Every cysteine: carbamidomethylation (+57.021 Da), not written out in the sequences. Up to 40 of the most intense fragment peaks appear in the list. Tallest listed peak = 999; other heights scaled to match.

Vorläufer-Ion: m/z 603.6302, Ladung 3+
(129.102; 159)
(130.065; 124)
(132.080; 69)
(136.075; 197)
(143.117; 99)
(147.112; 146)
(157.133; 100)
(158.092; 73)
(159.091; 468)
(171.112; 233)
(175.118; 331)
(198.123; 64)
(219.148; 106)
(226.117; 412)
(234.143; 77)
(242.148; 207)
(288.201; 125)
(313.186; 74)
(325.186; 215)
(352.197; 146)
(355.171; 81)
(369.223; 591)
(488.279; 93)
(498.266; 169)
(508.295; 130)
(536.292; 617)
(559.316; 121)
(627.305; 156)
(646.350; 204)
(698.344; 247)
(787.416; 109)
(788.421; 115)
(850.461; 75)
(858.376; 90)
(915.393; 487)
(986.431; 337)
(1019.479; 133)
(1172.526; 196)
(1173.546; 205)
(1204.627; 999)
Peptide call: VAAAPQVWAGCAEEPPR (0.99)
Elemental formula: C79H121N23O24S
Mass error: +0.7 ppm
Intensity explained: 51%
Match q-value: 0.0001
Protein's organism: Rattus norvegicus
Fragment ions: 143.12 [a2]; 158.09 [y1-NH3]; 159.09 [imm. W]; 171.11 [b2]; 175.12 [y1]; 198.12 [PQ-CO internal]; 226.12 [PQ internal]; 242.15 [b3]; 313.19 [b4]; 325.19 [PQV internal]; 352.20 [y3-NH3]; 369.22 [y3]; 498.27 [y4]; 627.31 [y5]; 698.34 [y6]; 858.38 [y7]; 915.39 [y8]; 986.43 [y9]

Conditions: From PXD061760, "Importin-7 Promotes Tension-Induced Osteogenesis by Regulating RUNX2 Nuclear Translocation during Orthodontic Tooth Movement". Source species: Rattus norvegicus. Protein cleavage by trypsin. What were the spectra measured on? Q Exactive. Peaks come from MaxQuant's processed lists, in which most multiply charged fragments are given as 1+.